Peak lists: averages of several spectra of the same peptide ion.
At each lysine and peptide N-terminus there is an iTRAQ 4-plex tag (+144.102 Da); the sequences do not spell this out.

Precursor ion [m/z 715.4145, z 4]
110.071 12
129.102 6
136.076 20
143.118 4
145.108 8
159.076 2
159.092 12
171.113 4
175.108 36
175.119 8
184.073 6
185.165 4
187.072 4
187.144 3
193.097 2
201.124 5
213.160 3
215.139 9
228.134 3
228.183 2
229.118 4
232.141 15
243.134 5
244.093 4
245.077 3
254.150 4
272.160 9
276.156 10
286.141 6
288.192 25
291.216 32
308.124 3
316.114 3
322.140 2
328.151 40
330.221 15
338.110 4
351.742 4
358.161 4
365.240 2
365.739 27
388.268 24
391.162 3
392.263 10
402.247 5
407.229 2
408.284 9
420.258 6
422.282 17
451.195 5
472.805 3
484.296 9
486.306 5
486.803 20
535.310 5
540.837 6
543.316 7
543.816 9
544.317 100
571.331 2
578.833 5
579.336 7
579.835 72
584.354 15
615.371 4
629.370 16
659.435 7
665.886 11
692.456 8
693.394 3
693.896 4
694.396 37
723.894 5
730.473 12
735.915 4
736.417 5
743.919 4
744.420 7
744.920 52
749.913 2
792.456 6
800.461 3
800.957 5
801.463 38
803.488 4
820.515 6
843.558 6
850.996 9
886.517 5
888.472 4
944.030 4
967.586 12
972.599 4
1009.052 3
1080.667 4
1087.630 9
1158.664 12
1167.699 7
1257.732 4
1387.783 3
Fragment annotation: b7++ (544.317), b8++ (579.835), y10++ (744.920), y11++ (801.463), y9++ (694.396), y1 (291.216), b4++ (365.739), b6++ (486.803), imm. Y (136.076), b5++ (422.282), b9++ (629.370), b3++ (330.221), y7++ (584.354), y5 (967.586), b4 (730.473), b8 (1158.664), y8++ (665.886), b7 (1087.630), int. LTG (272.160), y12++ (850.996), int. LT (215.139), y5++ (484.296), y3 (692.456), intact tag (145.108), b3 (659.435), y7 (1167.699), b5 (843.558), int. DAV (286.141), y4 (820.515), y6++ (540.837), y2 (420.258), y11-H2O++ (792.456), y2-H2O (402.247), int. SL (201.124), int. LE (243.134), y13++ (886.517), y10-H2O++ 13C (736.417), b7-H2O++ (535.310), y14++ (944.030), y4-NH3 (803.488), b9 (1257.732), int. AV-CO (143.118), y6 (1080.667), int. VL-CO (185.165), int. AV (171.113), int. DA (187.072), int. LED (358.161), y10-H2O++ (735.915), b6 (972.599), int. LTG-H2O (254.150), int. LT-CO (187.144), int. EDA (316.114), int. VL (213.160), y9 (1387.783), int. ED (245.077), int. GYS (308.124), int. TG (159.076), int. TGY (322.140)
Proposed peptide: KLEALEDAVLTGYSLFQKEK (confident)
Modifications: only the fixed ones | Calculated monoisotopic mass: 2857.6288 Da | Matched intensity: 68% | Bond coverage: 17 of 19 | From protein: Merozoite surface protein 1 (MSP1, Q8I0U8) | Protein positions: 31-50

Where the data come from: Derived from Plasmodium falciparum. Acquired with HCD fragmentation.